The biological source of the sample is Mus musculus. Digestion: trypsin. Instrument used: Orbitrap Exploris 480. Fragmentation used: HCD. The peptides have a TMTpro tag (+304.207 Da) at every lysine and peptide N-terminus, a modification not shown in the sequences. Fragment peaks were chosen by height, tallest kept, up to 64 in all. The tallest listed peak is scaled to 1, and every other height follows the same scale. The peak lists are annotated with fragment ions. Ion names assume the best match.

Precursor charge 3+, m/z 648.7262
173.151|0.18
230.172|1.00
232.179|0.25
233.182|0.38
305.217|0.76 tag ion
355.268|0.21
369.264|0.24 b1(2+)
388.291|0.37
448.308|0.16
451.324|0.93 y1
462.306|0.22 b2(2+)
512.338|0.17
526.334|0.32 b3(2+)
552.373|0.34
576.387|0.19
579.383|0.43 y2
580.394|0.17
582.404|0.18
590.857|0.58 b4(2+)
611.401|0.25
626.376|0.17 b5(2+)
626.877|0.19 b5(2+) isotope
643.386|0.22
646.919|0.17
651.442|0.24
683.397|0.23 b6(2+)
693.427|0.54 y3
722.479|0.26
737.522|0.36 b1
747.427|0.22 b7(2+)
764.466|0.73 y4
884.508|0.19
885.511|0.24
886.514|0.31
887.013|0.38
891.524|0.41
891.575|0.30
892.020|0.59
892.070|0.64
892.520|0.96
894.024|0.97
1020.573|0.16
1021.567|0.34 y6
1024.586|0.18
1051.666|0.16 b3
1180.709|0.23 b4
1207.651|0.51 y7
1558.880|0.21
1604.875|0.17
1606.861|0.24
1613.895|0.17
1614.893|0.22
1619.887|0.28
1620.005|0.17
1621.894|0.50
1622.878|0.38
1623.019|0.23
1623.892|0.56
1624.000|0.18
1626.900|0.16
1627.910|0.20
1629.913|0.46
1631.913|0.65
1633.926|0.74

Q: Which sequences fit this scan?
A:
1. KWQEANQK, 99%

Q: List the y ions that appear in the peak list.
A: y1, y2, y3, y4, y6 and y7.

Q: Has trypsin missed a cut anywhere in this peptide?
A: The missed-cleavage count is 1, with no cut after K1.

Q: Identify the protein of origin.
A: Mitotic spindle assembly checkpoint protein MAD1 (Mad1l1, Q9WTX8), residues 200 to 207.